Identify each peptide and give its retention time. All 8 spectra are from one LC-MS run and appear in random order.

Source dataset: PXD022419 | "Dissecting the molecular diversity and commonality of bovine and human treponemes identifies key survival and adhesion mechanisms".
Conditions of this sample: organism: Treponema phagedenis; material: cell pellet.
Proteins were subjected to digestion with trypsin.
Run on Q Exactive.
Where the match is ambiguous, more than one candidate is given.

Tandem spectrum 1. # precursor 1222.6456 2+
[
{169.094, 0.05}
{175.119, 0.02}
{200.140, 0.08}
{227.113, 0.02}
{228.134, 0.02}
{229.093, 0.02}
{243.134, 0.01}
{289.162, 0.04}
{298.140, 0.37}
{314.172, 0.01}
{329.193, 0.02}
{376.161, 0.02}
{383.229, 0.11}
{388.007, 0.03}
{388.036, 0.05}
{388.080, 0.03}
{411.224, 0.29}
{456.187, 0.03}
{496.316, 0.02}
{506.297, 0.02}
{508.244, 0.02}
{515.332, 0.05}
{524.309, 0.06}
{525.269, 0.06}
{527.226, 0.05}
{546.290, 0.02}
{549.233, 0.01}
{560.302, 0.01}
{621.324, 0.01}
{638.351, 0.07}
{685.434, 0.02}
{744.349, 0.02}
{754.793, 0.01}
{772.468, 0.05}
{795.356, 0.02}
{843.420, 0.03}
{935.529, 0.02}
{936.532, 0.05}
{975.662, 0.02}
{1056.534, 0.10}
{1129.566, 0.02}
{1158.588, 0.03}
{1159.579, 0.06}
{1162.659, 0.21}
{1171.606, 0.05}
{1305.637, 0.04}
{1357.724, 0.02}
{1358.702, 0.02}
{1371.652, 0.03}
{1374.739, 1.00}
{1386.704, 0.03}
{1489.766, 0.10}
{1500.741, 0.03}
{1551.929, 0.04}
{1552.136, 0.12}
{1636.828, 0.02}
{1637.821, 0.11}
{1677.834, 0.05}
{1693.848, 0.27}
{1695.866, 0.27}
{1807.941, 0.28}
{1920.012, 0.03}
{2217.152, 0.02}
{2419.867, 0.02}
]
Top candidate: NIPAEIIGFDPDNLYSGILINR
ID confidence: very high
Ion assignments:
1374.739 y12
298.140 int PAE
411.224 int IPAE
1693.848 y15
1162.659 y10
1489.766 y13
200.140 a2
638.351 b6
524.309 int PAEII
525.269 b5
515.332 y4
772.468 y7
289.162 y2
1920.012 y17
1636.828 y14
2217.152 y20
1357.724 y12-NH3
508.244 b5-NH3
175.119 y1
935.529 y8
685.434 y6
228.134 b2
621.324 b6-NH3
243.134 int EI
314.172 int AEI
RT (min): 83.4

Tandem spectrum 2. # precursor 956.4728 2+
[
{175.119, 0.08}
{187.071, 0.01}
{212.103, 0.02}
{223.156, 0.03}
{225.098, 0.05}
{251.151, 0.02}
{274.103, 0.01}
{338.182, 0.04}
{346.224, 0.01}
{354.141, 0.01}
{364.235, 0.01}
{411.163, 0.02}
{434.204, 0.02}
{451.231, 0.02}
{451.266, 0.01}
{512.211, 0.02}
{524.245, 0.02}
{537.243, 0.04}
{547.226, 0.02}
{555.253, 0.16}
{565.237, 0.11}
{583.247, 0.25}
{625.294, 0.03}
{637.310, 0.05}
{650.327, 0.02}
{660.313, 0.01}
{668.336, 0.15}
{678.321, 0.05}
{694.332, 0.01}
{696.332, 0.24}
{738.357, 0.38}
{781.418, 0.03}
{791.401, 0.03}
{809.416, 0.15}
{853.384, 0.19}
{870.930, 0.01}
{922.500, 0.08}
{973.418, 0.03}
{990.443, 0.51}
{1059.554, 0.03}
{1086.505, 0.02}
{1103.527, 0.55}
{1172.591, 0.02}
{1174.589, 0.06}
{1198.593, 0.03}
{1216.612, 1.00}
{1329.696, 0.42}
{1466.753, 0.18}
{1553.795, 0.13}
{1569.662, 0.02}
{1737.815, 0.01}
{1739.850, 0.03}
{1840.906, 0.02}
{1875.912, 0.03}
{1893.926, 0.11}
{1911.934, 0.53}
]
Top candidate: ATGESHILLHDTWFER
ID confidence: very high
Ion assignments:
1216.612 y9
1103.527 y8
1911.934 precursor
990.443 y7
1329.696 y10
738.357 y5
583.247 b6
696.332 b7
853.384 y6
1466.753 y11
555.253 a6
809.416 b8
668.336 a7
1553.795 y12
565.237 b6-H2O
922.500 b9
175.119 y1
1174.589 b11
225.098 int SH
637.310 y4
678.321 b7-H2O
338.182 int SHI
1198.593 y9-H2O
781.418 a8
1739.850 y14
791.401 b8-H2O
1059.554 b10
223.156 int HI-CO
973.418 y7-NH3
451.231 y3
251.151 int HI
212.103 b3-H2O
434.204 y3-NH3
1086.505 y8-NH3
411.163 int GESH
1840.906 y15
451.266 int SHIL
274.103 int GES
354.141 int ESH
187.071 int GE
364.235 int HIL
1737.815 b15
RT (min): 48.3

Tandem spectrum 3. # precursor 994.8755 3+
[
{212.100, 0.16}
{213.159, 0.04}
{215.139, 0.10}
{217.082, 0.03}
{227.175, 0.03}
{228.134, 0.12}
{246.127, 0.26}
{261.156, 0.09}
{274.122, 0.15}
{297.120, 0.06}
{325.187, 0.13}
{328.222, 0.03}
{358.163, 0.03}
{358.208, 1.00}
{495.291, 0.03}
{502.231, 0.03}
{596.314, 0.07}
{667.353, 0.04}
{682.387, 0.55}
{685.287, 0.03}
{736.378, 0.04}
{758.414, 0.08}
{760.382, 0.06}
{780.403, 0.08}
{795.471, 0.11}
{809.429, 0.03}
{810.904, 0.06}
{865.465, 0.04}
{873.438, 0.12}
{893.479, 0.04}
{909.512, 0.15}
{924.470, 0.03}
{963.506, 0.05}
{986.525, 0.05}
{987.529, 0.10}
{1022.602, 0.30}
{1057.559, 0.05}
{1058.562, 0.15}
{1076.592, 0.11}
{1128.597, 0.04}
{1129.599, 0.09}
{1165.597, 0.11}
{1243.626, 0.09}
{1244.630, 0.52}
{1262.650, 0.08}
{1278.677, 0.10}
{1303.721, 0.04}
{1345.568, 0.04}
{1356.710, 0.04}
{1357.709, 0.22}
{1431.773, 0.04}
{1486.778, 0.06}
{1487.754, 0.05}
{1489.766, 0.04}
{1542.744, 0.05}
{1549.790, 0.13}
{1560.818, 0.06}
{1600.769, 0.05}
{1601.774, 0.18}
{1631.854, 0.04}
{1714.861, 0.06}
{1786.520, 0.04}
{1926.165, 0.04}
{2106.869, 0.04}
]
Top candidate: INPAVMVTHIGGLDAAADTILNLPNIPGGK
ID confidence: very high
Ion assignments:
358.208 y4
682.387 y7
1022.602 y10
909.512 y9
325.187 b3
228.134 b2
1076.592 b10
795.471 y8
215.139 int TI
261.156 y3
1129.599 y23²⁺
1560.818 b16
963.506 b9
1303.721 b13
1631.854 b17
217.082 int DT
227.175 int IL
809.429 b8-NH3
328.222 int TIL
495.291 b5
924.470 b19²⁺
RT (min): 79.5

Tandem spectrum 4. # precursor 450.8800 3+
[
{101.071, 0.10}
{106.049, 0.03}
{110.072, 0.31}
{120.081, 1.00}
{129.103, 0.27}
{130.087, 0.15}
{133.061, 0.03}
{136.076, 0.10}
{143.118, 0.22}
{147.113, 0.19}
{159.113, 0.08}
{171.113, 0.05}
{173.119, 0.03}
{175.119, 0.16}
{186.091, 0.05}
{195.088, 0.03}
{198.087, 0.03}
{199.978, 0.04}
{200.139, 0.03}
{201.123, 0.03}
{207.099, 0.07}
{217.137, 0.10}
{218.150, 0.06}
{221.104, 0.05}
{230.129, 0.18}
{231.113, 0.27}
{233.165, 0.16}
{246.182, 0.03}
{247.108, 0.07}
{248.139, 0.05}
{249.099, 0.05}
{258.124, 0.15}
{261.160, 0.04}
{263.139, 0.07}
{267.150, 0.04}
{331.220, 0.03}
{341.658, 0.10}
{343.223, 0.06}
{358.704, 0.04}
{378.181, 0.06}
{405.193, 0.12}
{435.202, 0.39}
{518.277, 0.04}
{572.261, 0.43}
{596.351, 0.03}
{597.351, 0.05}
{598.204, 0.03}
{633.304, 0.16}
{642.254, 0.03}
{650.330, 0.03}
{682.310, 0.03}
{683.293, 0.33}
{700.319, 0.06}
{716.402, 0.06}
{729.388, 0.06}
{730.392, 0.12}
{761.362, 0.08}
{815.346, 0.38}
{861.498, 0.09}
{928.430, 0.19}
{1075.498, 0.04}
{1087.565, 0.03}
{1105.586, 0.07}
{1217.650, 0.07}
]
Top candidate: QFFLDQHGC[Carbamidomethyl]AK
ID confidence: very high
Ion assignments:
120.081 imm. F
572.261 y5
435.202 y4
815.346 y7
683.293 y6-NH3
110.072 imm. H
129.103 y1-H2O
147.113 y1
928.430 y8
233.165 int FL-CO
633.304 b5-H2O
258.124 b2-H2O
130.087 y1-NH3
405.193 b3-H2O
101.071 a1
761.362 b6-H2O
700.319 y6
218.150 y2
378.181 y3
248.139 a2
518.277 b4-H2O
261.160 int FL
1075.498 y9
200.139 y2-H2O
195.088 int HG
201.123 y2-NH3
RT (min): 36.0

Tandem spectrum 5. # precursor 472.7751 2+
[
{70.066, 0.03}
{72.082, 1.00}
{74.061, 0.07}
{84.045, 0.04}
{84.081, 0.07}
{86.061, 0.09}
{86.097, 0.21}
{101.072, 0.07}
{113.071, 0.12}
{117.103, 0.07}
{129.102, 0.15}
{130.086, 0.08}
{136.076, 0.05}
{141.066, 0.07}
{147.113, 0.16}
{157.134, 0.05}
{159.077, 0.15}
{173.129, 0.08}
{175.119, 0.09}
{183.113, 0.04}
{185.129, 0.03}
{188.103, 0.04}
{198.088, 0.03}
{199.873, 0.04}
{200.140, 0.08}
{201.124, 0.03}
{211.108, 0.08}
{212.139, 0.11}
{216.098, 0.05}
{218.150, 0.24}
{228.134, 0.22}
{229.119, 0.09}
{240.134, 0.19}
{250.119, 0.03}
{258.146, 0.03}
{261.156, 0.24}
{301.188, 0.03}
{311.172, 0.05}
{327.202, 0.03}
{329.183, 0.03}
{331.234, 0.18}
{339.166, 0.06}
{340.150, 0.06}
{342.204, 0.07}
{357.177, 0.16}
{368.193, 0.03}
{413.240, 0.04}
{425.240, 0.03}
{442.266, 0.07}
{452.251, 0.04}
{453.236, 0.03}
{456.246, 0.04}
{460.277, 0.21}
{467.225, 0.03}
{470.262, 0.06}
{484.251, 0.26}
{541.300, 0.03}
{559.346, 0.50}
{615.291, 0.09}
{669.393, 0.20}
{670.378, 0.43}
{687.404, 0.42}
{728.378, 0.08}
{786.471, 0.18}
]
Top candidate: GTVQVEIAK
ID confidence: very high
Ion assignments:
72.082 imm. V
559.346 y5
670.378 y6-NH3
687.404 y6
218.150 y2
228.134 int VQ
460.277 y4
86.097 imm. L/I
669.393 y6-H2O
240.134 b3-H2O
786.471 y7
331.234 y3
147.113 y1
357.177 int QVE
129.102 y1-H2O
159.077 b2
229.119 int VE
211.108 int VE-H2O
200.140 y2-H2O
130.086 y1-NH3
141.066 b2-H2O
84.081 imm. K-NH3
342.204 int VEI
74.061 imm. T
101.072 imm. Q
442.266 y4-H2O
470.262 int QVEI
339.166 int QVE-H2O
157.134 int IA-CO
456.246 int VQVE
413.240 int VEIA
84.045 imm. E-H2O
258.146 b3
201.124 y2-NH3
185.129 int IA
368.193 b4-H2O
327.202 int VQV
Another precursor seems to contribute: NTLMPPDR, charge 2, m/z 472.24; its peaks: y1 175.119, b2 216.098, b3 329.183, y4 484.251, y5 615.291, y6 728.378
RT (min): 30.3

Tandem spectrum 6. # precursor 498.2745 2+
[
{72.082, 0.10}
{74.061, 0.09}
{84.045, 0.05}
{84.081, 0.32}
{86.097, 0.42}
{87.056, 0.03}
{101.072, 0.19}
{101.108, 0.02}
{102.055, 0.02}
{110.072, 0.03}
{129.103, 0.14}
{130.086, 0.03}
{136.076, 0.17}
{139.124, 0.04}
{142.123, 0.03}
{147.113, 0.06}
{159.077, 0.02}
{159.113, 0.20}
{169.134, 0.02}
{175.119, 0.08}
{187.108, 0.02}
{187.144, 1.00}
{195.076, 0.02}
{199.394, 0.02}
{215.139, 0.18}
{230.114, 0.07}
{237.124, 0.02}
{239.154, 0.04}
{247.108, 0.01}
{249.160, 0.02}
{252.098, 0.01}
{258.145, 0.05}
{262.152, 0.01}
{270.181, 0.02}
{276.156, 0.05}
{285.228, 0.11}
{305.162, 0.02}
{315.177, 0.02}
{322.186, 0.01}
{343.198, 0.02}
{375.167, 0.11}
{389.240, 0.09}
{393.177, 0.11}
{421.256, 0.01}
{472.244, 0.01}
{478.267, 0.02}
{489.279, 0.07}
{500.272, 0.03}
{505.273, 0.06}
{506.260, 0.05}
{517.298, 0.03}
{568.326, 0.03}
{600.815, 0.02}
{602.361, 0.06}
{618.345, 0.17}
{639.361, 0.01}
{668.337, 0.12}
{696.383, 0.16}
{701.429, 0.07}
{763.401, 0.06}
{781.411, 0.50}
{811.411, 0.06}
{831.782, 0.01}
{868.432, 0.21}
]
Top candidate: TLYTQIEK
ID confidence: very high
Ion assignments:
187.144 a2
781.411 y6
86.097 imm. L/I
84.081 imm. K-NH3
101.072 imm. Q
215.139 b2
136.076 imm. Y
618.345 y5
129.103 y1-H2O
393.177 int YTQ
375.167 int YTQ-H2O
74.061 a1
389.240 y3
230.114 int TQ
763.401 y6-H2O
147.113 y1
276.156 y2
258.145 y2-H2O
84.045 imm. E-H2O
506.260 int LYTQ
500.272 y4-NH3
130.086 y1-NH3
517.298 y4
343.198 int TQI
102.055 imm. E
101.108 imm. K
472.244 int TQIE
RT (min): 34.0

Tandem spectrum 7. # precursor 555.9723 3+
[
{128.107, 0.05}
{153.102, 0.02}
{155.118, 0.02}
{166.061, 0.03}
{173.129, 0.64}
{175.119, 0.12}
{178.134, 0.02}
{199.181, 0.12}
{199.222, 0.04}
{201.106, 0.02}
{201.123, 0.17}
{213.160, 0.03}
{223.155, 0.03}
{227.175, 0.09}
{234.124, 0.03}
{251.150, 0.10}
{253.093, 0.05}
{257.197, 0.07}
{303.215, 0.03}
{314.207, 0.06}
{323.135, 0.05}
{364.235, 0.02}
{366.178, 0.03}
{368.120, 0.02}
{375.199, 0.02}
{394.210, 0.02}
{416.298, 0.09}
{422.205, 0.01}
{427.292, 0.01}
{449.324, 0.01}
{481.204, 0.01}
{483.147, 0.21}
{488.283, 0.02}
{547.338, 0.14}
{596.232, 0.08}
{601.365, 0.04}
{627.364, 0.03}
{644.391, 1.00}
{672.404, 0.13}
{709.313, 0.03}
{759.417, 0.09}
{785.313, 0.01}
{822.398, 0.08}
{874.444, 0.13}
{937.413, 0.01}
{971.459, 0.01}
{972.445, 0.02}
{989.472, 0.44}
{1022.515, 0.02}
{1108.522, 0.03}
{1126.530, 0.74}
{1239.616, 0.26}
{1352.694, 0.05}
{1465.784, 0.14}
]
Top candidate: TVLILHDDDPMLKR
ID confidence: very high
Ion assignments:
644.391 y5
1126.530 y9
173.129 a2
989.472 y8
1239.616 y10
483.147 int HDDD
201.123 b2
547.338 y4
1465.784 y12
874.444 y7
175.119 y1
199.181 int LI-CO
251.150 int LH
227.175 int LI
416.298 y3
759.417 y6
314.207 b3
253.093 int HD
1352.694 y11
223.155 int LH-CO
366.178 int LHD
627.364 y5-NH3
1108.522 y9-H2O
303.215 y2
213.160 int VL
368.120 int HDD
1022.515 b9
972.445 y8-NH3
364.235 int ILH
427.292 b4
481.204 int LHDD
971.459 y8-H2O
RT (min): 43.0

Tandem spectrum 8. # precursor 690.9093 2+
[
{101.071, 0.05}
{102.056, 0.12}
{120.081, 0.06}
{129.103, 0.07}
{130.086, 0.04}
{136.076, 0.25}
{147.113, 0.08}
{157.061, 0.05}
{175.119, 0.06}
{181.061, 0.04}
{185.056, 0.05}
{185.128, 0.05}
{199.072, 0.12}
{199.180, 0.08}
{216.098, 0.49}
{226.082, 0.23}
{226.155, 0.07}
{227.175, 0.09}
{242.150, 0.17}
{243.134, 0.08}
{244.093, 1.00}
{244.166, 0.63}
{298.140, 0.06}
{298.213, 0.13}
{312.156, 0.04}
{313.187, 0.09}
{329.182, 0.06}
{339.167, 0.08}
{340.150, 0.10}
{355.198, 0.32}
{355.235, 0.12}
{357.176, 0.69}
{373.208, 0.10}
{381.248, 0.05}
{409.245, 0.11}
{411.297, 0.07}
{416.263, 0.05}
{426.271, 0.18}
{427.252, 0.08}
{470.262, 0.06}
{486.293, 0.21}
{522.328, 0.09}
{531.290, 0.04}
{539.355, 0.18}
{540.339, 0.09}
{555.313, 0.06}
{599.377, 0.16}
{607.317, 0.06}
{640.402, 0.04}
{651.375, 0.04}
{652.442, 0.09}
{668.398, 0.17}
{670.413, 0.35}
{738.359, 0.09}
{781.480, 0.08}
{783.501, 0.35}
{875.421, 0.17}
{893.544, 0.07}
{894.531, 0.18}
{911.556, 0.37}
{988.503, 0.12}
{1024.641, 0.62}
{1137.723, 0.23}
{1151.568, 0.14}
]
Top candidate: NEILQLAILEPK
ID confidence: very high
Ion assignments:
244.093 b2
357.176 b3
244.166 y2
1024.641 y9
216.098 a2
911.556 y8
670.413 y6
783.501 y7
355.198 y3-H2O
1137.723 y10
226.082 b2-H2O
486.293 y4
894.531 y8-NH3
426.271 int LQLA
242.150 int LQ
599.377 y5
298.213 int LAI
355.235 int ILQ
102.056 imm. E
340.150 b3-NH3
373.208 y3
313.187 int QLA
227.175 int IL
199.180 int IL-CO
147.113 y1
339.167 b3-H2O
243.134 int EI
129.103 y1-H2O
411.297 int LAIL
226.155 y2-H2O
893.544 y8-H2O
329.182 a3
470.262 b4
101.071 imm. Q
185.128 int LA
130.086 y1-NH3
Another precursor seems to contribute: LGYSSANDLYLHMFIGDR, charge 3, m/z 691.34; its peaks: y1 175.119, y5 607.317, y6 738.359, y7 875.421, y8 988.503, y9 1151.568
RT (min): 66.6